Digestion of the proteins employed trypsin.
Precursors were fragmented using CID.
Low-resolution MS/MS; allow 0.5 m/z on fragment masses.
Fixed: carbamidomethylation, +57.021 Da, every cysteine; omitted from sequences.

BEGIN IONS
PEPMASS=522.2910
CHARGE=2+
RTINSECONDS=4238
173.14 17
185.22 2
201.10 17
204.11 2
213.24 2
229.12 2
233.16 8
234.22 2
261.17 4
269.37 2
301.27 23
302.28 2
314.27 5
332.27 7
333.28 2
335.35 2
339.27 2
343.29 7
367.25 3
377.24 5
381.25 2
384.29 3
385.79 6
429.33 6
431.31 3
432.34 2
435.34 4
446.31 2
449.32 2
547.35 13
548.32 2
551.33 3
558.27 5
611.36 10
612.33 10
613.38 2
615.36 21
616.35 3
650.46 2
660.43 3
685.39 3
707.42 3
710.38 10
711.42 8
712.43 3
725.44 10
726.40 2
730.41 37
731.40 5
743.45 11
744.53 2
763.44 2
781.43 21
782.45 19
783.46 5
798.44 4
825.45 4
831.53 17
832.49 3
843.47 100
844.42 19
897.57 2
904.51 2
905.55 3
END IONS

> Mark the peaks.
a2 173.14; b2 201.10; y2 204.11; y3 301.27; b3 314.27; b4 429.33; y6 558.27; y7 615.36; y7 M+1 616.35; b8-18 725.44; b8-18 M+1 726.40; y8 730.41; y8 M+1 731.40; b8 743.45; b8 M+1 744.53; y9-18 825.45; y9 843.47; y9 M+1 844.42; b10 897.57

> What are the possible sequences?
TVLDGGSLPGK (prob. 99%)